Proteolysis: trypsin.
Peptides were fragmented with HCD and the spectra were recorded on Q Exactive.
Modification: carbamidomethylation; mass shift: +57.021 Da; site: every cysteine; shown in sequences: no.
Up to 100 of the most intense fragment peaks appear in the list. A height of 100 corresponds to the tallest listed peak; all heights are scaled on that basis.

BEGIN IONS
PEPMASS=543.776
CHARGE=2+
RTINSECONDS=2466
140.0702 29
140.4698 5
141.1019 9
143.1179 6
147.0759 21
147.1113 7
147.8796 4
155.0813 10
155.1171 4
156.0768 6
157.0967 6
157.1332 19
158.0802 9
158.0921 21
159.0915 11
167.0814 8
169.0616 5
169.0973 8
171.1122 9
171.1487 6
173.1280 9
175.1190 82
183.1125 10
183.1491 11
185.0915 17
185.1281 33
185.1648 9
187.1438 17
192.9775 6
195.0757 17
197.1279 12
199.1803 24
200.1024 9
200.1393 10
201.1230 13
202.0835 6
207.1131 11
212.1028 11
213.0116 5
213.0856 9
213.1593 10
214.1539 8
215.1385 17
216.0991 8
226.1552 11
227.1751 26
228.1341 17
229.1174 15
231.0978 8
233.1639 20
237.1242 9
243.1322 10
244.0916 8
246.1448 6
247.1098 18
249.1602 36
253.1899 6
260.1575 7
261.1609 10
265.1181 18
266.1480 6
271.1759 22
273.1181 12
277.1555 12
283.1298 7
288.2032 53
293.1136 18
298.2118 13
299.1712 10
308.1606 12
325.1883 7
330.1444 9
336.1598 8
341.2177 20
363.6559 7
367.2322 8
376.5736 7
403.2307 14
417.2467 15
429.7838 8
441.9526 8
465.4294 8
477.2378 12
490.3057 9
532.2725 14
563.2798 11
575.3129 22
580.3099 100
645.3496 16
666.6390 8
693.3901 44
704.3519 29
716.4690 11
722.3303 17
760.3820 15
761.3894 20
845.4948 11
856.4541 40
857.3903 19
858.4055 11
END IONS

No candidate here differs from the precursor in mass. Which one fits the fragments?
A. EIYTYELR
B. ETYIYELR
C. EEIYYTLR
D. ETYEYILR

B
Per candidate, the matched b and y ions number 5 for A, 7 for B, 2 for C and 5 for D.

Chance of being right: 0.99
Annotation: y4 = 580.3099 | y1 = 175.1190 | y2 = 288.2032 | y5 = 693.3901 | y6 = 856.4541 | y2-NH3 = 271.1759 | y1-NH3 = 158.0921 | y3 = 417.2467 | y4-NH3 = 563.2798 | b2-H2O = 213.0856 | b2 = 231.0978